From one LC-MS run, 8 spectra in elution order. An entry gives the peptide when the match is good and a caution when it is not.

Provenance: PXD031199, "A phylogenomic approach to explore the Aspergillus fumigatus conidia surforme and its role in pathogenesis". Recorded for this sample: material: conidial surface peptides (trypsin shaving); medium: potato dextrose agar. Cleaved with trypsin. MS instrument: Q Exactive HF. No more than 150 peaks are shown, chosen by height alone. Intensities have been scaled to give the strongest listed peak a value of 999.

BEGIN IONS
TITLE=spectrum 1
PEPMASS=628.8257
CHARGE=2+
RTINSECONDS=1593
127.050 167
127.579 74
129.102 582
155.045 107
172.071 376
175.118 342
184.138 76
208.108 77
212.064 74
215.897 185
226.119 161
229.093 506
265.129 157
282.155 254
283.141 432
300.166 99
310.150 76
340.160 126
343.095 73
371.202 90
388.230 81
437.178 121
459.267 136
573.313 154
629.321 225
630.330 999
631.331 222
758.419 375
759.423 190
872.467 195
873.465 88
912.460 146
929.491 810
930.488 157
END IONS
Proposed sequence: GNGVGNKGNANVR
Conf.: 0.99
Runners-up: none found
Chemical formula: C49H85N21O18; Observed mass: 1255.637 Da; Cleavage: one end was not made by the enzyme
Peaks accounted for: 929.491 y9; 229.093 b3; 172.071 b2; 758.419 y7; 175.118 y1; 872.467 y8; 759.423 y7 iso1; 930.488 y9 iso1; 573.313 y5; 912.460 y9-17; 459.267 y4; 155.045 b2-17; 300.166 int(GNK); 371.202 y3-17; 873.465 y8 iso1; 388.230 y3; 310.150 b4-18; 212.064 b3-17

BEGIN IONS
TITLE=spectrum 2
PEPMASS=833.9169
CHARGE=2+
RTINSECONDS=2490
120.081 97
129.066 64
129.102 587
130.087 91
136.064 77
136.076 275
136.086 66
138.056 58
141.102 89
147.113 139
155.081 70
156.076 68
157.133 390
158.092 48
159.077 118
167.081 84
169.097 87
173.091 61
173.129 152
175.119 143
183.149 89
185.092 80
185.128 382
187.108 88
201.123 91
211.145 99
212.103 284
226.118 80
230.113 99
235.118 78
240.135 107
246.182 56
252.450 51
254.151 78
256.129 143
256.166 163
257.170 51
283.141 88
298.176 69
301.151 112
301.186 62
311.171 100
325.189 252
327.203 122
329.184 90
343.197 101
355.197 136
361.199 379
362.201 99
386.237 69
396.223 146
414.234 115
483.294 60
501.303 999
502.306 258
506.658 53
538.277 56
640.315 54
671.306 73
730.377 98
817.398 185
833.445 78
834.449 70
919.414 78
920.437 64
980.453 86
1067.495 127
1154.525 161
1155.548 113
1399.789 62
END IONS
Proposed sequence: ALASAVSSYSGGDPSAVK
Conf.: 0.99
Runners-up: none found
Chemical formula: C71H115N19O27; Observed mass: 1665.819 Da; Cleavage: one end was not made by the enzyme
Peaks accounted for: 501.303 y5; 129.102 y1-18; 157.133 a2; 185.128 b2; 212.103 int(ASA-18); 136.076 imm. Y; 502.306 y5 iso1; 325.189 b4-18; 817.398 y9; 256.166 b3; 1154.525 y12; 396.223 b5-18; 256.129 int(PSA); 147.113 y1; 355.197 int(PSAV); 1067.495 y11; 159.077 int(AS); 414.234 b5; 343.197 b4; 230.113 int(ASA); 730.377 y8; 130.087 y1-17; 329.184 int(ASAV); 187.108 int(VS); 169.097 int(VS-18); 980.453 y10; 167.081 int(PS-18); 185.092 int(PS); 386.237 y4-18; 483.294 y5-18; 246.182 y2; 257.170 b3 iso1

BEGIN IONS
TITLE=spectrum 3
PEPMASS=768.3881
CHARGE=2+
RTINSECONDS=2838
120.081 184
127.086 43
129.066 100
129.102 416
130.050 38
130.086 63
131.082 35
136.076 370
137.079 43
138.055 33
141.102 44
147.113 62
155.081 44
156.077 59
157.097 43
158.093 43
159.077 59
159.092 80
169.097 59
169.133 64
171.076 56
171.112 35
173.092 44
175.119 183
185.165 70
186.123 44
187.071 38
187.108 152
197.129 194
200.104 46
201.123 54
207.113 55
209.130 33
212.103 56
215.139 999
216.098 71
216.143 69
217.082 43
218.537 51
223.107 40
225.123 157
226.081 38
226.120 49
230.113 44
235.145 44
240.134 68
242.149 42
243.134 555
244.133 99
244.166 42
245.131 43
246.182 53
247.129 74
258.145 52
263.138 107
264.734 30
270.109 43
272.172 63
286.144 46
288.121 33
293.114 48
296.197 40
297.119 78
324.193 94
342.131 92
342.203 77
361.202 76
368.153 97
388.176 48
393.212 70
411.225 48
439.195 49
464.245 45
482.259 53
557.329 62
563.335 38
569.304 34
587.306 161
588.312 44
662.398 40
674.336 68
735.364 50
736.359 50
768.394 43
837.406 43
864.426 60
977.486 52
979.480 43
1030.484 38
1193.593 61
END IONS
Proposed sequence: EIVYENLSPEDVK via the M+1 peak
Conf.: 0.99
Runners-up: none found
Chemical formula: C68H107N15O25; Observed mass: 1534.762 Da (M+1 peak)
Peaks accounted for: 215.139 a2; 243.134 b2; 129.102 y1-18; 136.076 imm. Y; 587.306 y5; 225.123 b2-18; 324.193 b3-18; 342.131 int(PED); 342.203 b3; 216.143 a2 iso1; 674.336 y6; 130.086 y1-17; 147.113 y1; 246.182 y2; 588.312 y5 iso1; 137.079 imm. Y iso1

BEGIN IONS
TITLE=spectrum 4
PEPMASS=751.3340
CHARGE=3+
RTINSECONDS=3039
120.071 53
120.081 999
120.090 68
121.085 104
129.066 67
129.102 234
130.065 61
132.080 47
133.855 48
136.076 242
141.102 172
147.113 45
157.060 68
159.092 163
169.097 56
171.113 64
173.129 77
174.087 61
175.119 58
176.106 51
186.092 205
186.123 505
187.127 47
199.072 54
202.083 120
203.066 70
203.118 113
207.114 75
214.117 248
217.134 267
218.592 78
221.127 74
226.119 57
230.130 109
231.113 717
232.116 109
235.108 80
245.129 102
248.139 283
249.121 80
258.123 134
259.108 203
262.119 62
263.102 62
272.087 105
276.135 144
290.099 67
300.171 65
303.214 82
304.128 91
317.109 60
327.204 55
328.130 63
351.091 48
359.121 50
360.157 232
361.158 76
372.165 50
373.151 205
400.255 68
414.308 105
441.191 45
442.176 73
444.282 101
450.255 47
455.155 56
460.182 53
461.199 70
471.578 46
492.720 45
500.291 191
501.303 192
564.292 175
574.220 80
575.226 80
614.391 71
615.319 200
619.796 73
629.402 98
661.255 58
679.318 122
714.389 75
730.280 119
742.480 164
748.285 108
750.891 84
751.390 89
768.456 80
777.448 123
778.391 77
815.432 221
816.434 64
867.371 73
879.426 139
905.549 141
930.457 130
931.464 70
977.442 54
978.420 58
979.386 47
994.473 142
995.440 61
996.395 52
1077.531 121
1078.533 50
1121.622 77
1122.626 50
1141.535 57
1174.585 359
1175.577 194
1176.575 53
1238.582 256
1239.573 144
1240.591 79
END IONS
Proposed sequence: QFNSDSSFTPFDTVN[+0.9840]NM[+15.9949]RK
Conf.: 0.95
Runners-up: none found
Chemical formula: C96H142N26O35S; Protein match: chitinase (AFUA_3G07160, A4D9F7); Location: 53-71; Observed mass: 2250.980 Da
Peaks accounted for: 120.081 imm. F; 1174.585 y10-64; 248.139 a2; 1238.582 y10; 129.102 y1-18; 360.157 int(PFD); 373.151 b3-17; 259.108 b2-17; 615.319 y5-64; 500.291 y4-64; 564.292 y4; 276.135 b2; 994.473 y8; 879.426 y7; 258.123 b2-18; 679.318 y5; 1077.531 y9-64; 748.285 b7-18; 272.087 int(SDS-18); 121.085 imm. F iso1; 303.214 y2; 574.220 b5-18; 778.391 y6; 361.158 int(PFD) iso1; 714.389 y6-64; 619.796 y10^2; 290.099 int(SDS); 317.109 int(NSD); 661.255 b6-18; 1141.535 y9; 977.442 y8-17; 460.182 b4-17; 996.395 b9-18; 1078.533 y9-64 iso1; 372.165 b3-18; 450.255 y3; 147.113 y1

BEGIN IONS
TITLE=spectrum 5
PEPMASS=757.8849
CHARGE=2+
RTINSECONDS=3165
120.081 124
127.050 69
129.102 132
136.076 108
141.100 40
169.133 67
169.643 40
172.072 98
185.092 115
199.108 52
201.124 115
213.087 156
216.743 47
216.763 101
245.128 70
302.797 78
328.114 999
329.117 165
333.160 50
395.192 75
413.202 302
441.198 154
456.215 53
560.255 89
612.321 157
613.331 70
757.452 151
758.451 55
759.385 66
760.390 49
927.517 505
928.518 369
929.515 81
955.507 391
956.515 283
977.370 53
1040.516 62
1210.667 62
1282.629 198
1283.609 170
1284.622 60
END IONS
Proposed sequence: GNANVRFPVPDDIT
Conf.: 0.90
Runners-up: none found
Chemical formula: C66H103N19O22; Observed mass: 1513.755 Da; Cleavage: one end was not made by the enzyme
Peaks accounted for: 328.114 int(PDD); 927.517 a9; 955.507 b9; 928.518 a9 iso1; 956.515 b9 iso1; 329.117 int(PDD) iso1; 612.321 b6; 441.198 int(PDDI); 120.081 imm. F; 172.072 b2; 560.255 y5; 929.515 a9 iso2; 456.215 b5

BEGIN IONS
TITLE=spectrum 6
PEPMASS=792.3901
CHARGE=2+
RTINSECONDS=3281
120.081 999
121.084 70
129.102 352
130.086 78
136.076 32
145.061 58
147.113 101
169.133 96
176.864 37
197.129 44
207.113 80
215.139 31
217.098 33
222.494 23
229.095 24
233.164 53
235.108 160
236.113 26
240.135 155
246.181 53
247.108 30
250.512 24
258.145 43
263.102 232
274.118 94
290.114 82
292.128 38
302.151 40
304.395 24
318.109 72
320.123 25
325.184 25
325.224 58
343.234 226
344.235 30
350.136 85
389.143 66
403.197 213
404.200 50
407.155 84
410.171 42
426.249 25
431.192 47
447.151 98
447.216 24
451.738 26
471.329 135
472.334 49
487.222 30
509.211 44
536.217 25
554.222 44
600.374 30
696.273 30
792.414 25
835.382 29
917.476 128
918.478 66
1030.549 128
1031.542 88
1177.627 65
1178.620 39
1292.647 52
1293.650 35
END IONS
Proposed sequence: AGYDFAEIVNEEVK
Conf.: 0.55
Runners-up: something unlisted - 0.45
Observed mass: 1582.766 Da
Peaks accounted for: 120.081 imm. F; 129.102 y1-18; 1030.549 y9; 147.113 y1; 274.118 b3-18; 407.155 b4; 130.086 y1-17; 121.084 imm. F iso1; 389.143 b4-18; 1177.627 y10; 246.181 y2; 1292.647 y11; 554.222 b5; 292.128 b3; 1293.650 y11 iso1; 136.076 imm. Y; 536.217 b5-18

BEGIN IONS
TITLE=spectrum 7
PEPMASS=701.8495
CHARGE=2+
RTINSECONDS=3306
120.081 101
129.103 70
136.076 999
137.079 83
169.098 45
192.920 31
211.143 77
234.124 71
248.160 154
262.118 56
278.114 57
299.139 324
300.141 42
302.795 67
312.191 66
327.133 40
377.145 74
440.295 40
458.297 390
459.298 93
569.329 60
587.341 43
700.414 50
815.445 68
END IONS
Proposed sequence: YYNFDIEPLTK
Conf.: 0.99
Runners-up: none found
Chemical formula: C67H95N13O20; Observed mass: 1401.684 Da; Cleavage: one end was not made by the enzyme
Peaks accounted for: 136.076 imm. Y; 458.297 y4; 299.139 a2; 248.160 y2; 120.081 imm. F; 459.298 y4 iso1; 137.079 imm. Y iso1; 211.143 int(PL); 377.145 int(NFD); 234.124 int(NF-28); 129.103 y1-18; 815.445 y7; 312.191 int(PLT); 569.329 y5-18; 278.114 int(YN); 262.118 int(NF); 587.341 y5; 300.141 a2 iso1; 327.133 b2

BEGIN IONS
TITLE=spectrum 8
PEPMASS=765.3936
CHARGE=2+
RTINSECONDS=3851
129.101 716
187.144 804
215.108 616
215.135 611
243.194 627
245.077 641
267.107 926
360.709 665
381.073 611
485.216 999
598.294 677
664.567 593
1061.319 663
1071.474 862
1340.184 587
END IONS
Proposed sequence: HEAFLTQDELTLI
Conf.: 0.80
Runners-up: something unlisted - 0.20
Observed mass: 1528.773 Da
Peaks accounted for: 485.216 b4; 267.107 b2; 1071.474 b9; 598.294 b5